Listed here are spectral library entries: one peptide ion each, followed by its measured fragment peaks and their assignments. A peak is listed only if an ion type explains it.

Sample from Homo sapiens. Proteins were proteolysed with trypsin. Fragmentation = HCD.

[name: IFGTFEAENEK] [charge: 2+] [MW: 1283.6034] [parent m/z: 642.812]
"mass","Intensity","annotation"
"120.081","73","Imm-F"
"129.103","4","y1-H2O"
"130.087","3","y1-NH3"
"147.113","5","y1"
"159.077","3","GT internal"
"177.102","2","FG-CO internal"
"201.087","1","EA internal"
"205.097","5","FG internal"
"221.129","4","TF-CO internal"
"226.083","2","EN-H2O internal"
"231.113","2","TF-H2O internal"
"233.165","100","a2"
"244.093","3","EN internal"
"249.124","3","TF internal"
"258.145","3","y2-H2O"
"261.160","29","b2"
"276.156","3","y2"
"277.119","5","FE internal"
"288.135","8","FGT-H2O internal"
"306.145","5","FGT internal"
"315.130","1","AEN internal"
"318.182","8","b3"
"348.155","2","FEA internal"
"373.173","5","y3-NH3"
"390.199","16","y3"
"401.219","3","b4-H2O"
"419.230","2","b4"
"433.699","2","y7^2+"
"444.173","2","EAEN internal"
"475.218","4","y8-H2O^2+"
"501.232","3","y4-H2O"
"503.728","7","y9-H2O^2+"
"519.242","9","y4"
"573.252","2","y5-NH3"
"577.262","6","y10-H2O^2+"
"590.279","21","y5"
"701.311","4","y6-H2O"
"719.321","17","y6"
"866.390","21","y7"
"967.437","8","y8"
"1006.449","9","y9-H2O"
"1024.459","56","y9"
"1153.519","3","y10-H2O"
"1171.528","13","y10"
$$$$
Confidence: very strong, 99%

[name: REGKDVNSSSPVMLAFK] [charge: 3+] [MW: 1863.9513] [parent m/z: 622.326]
"mass","Intensity","annotation"
"102.055","14","Imm-E"
"120.081","100","Imm-F"
"129.102","52","y1-H2O"
"130.086","17","y1-NH3"
"147.113","41","y1"
"169.133","22","PV-CO internal"
"185.127","14","LA internal"
"197.129","23","PV internal"
"202.082","13","NS internal"
"294.181","39","y2"
"343.188","20","b6^2+"
"365.219","24","y3"
"391.693","15","b7-NH3^2+"
"403.238","32","y7^2+"
"443.722","15","b8^2+"
"454.236","29","b4-NH3"
"478.304","21","y4"
"586.294","45","b5"
"609.344","28","y5"
"616.325","20","p-H2O^3+"
"616.645","20","p-NH3^3+"
"628.813","31","b12^2+"
"685.357","18","b6"
"694.338","17","b13^2+"
"694.836","23","b13^2+ isotope"
"708.407","14","y6"
"805.465","93","y7"
"892.497","44","y8"
"979.530","37","y9"
"1060.502","19","b10"
"1066.560","27","y10"
"1180.594","16","y11"
$$$$
Confidence: very strong, 99%

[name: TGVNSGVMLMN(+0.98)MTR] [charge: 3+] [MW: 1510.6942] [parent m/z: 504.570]
"mass","Intensity","annotation"
"158.092","3","y1-NH3"
"159.076","3","b2"
"175.119","14","y1"
"202.082","5","NS internal"
"217.137","17","ML-CO internal"
"219.080","3","MN(+0.98)-CO internal"
"244.129","2","SGV internal"
"245.132","5","ML internal"
"247.074","6","MN(+0.98) internal"
"258.143","3","b3"
"259.104","5","NSG internal"
"259.140","8","y2-NH3"
"276.166","7","y2"
"358.172","5","GVNS internal"
"360.157","4","LMN(+0.98) internal"
"372.188","3","b4"
"389.193","2","y3-H2O"
"390.180","4","y3-NH3"
"407.207","49","y3"
"441.210","3","b5-H2O"
"459.219","3","b5"
"488.248","2","a6"
"498.231","9","b6-H2O"
"499.215","9","b6-NH3"
"516.242","7","b6"
"522.234","73","y4"
"587.315","5","a7"
"597.299","12","b7-H2O"
"598.285","14","b7-NH3"
"615.309","16","b7"
"636.245","3","y5-NH3"
"653.274","100","y5"
"718.353","2","a8"
"728.338","8","b8-H2O"
"729.325","9","b8-NH3"
"746.349","8","b8"
"766.358","47","y6"
"842.407","2","b9-NH3"
"859.435","2","b9"
"897.398","21","y7"
$$$$
Confidence: very strong, 99%